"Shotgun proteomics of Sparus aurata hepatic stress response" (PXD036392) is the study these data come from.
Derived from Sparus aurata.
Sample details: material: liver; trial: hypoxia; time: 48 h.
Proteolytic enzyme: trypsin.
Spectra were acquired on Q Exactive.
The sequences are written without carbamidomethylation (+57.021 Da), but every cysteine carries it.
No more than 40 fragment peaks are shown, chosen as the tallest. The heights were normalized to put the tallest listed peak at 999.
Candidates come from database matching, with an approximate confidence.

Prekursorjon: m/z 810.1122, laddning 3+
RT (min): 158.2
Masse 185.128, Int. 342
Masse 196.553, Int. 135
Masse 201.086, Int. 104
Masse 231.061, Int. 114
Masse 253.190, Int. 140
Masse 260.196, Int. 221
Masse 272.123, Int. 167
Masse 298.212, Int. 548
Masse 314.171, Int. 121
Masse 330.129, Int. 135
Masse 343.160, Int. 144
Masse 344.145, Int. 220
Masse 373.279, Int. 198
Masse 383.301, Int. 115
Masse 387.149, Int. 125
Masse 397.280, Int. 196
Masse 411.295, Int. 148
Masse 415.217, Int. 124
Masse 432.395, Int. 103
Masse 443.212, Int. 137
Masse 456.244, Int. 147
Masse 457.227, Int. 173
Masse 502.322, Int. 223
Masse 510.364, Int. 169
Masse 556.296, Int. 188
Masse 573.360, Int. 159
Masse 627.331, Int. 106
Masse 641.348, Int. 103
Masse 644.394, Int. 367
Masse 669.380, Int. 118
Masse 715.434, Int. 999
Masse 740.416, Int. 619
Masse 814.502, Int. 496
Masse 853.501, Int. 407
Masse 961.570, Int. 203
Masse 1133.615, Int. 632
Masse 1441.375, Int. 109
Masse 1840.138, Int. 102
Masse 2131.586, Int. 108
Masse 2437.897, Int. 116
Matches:
1) IAIIVDDIIDDVGDFVAAAEILK [0.99]
Modifications: none; Molecular formula: C111H182N24O36; Error: -0.0 ppm; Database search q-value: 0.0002; Taxon: Sparus aurata; Precursor neutral mass: 2427.315 Da
Labelled peaks:
185.128 b2
201.086 internal AE
231.061 internal DD
260.196 y2
272.123 internal DVG
298.212 b3
314.171 internal AEI
330.129 internal VDD
343.160 internal AAAE
344.145 internal DDI
373.279 y3
383.301 a4
387.149 internal DDVG
397.280 internal AIIV
411.295 b4
443.212 internal IVDD
457.227 internal DDII
502.322 y4
510.364 b5
573.360 y5
644.394 y6
715.434 y7
740.416 b7
814.502 y8
853.501 b8
961.570 y9
1133.615 y11